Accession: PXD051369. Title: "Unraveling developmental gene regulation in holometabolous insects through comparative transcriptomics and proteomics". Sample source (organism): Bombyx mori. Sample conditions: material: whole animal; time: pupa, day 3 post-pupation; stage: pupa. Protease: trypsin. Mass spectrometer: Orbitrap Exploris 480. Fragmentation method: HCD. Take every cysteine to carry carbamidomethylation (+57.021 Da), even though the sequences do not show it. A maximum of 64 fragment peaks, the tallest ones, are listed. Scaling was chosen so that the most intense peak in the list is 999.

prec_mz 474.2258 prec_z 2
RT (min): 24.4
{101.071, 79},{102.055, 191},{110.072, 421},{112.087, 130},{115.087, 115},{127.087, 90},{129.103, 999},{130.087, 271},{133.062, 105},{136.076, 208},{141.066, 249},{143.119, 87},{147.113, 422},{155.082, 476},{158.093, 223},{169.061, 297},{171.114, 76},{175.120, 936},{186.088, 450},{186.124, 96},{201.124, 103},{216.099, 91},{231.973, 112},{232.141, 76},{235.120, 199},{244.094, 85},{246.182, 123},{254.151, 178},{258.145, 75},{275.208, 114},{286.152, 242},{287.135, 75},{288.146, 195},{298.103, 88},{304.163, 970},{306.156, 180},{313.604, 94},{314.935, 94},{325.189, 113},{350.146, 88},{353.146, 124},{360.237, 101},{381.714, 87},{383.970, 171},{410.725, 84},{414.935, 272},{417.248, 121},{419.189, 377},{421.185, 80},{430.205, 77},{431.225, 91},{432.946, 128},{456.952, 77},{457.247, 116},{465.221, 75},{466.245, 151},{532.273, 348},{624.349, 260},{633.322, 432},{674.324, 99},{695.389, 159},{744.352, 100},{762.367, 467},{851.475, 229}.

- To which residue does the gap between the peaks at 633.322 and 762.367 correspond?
  gap=129.045; residue=glutamate (E); residue mass=129.043

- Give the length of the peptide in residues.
  8 residues long.

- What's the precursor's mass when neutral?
  The value is 946.437 Da, the product of (m/z − 1.00728) and 2.

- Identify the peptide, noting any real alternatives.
  ANETIDER
Match probability: 99%
Other candidates: n/a

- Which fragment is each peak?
  y2 304.163 | y1 175.120 | y6 762.367 | b2 186.088 | y5 633.322 | y3 419.189 | y4 532.273 | b2-17 169.061 | y2-18 286.152 | a2 158.093 | Imm-E 102.055 | Imm-R-17 112.087 | y6-18 744.352 | b3-17 298.103 | a3 287.135 | prec-18^2 465.221